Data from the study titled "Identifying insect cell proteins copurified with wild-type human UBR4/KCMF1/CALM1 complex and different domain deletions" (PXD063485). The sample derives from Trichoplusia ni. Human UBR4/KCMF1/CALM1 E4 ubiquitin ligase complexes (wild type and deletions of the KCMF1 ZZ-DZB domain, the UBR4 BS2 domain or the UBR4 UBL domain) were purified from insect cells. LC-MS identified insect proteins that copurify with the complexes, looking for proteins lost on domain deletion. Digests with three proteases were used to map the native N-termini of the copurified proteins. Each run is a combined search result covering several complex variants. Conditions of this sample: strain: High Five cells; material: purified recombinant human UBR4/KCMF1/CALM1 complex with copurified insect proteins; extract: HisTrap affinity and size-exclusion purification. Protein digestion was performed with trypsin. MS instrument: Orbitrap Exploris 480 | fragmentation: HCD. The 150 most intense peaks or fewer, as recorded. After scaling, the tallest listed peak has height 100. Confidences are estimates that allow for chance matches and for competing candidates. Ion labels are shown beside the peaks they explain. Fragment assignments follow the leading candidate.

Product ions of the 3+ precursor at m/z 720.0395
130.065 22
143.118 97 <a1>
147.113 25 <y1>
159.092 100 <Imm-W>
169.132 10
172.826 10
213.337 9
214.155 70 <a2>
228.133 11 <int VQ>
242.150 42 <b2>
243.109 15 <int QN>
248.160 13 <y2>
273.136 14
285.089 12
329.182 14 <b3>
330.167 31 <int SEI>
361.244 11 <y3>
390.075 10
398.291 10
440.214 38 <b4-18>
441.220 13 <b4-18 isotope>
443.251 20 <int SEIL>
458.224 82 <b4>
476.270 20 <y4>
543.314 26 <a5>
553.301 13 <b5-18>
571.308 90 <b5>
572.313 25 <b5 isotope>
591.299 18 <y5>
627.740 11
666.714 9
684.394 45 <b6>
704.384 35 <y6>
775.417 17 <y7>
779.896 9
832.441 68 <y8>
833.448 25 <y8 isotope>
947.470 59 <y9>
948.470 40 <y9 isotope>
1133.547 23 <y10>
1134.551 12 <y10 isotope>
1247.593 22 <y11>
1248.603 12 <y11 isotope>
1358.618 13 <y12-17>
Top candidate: [Carbamidomethyl]-LASEILVQNWDGALDDLTK, 0.75 / something else, 0.25
Precursor neutral mass: 2157.097 Da